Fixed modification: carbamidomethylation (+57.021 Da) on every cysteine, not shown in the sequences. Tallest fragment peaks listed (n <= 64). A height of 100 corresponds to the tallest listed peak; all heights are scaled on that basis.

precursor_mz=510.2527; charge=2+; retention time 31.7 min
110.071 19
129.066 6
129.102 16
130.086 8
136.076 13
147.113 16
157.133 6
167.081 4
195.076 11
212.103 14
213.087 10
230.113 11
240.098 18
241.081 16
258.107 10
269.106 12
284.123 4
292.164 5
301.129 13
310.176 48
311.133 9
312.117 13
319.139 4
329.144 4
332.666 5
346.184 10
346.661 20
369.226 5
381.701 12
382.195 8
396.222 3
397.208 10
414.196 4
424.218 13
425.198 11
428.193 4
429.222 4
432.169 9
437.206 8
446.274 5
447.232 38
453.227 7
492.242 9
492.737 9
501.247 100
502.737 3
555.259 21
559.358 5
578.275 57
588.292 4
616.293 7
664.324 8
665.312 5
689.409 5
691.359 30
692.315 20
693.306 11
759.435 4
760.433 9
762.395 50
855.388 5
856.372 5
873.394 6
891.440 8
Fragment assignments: 147.11 (y1); 310.18 (y2); 447.23 (y3); 578.28 (y4); 691.36 (y5); 346.18 (y5^2+); 762.40 (y6); 381.70 (y6^2+); 891.44 (y7); 258.11 (b2); 329.14 (b3); 873.39 (b7); 129.10 (y1-H2O); 130.09 (y1-NH3); 292.16 (y2-H2O); 429.22 (y3-H2O); 240.10 (b2-H2O); 241.08 (b2-NH3); 311.13 (b3-H2O); 312.12 (b3-NH3); 424.22 (b4-H2O); 425.20 (b4-NH3); 555.26 (b5-H2O); 692.32 (b6-H2O); 693.31 (b6-NH3); 346.66 (b6-H2O^2+); 855.39 (b7-H2O); 856.37 (b7-NH3); 428.19 (b7-H2O^2+); 230.11 (a2); 501.25 (parent-H2O^2+); 269.11 (internal-MH); 301.13 (internal-HY); 432.17 (internal-MHY); 453.23 (internal-ALMH); 110.07 (imm(H)); 136.08 (imm(Y))
Potential peptides: {"QEALMHYK": "secure"}
Elemental formula: C45H70N12O13S
Explained intensity: 79%
Protein: UDP-N-acetylglucosamine--peptide N-acetylglucosaminyltransferase 110 kDa subunit (OGT, O15294)
Order taken from the database: none

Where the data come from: This one is from Homo sapiens. Fragmentation was carried out by HCD.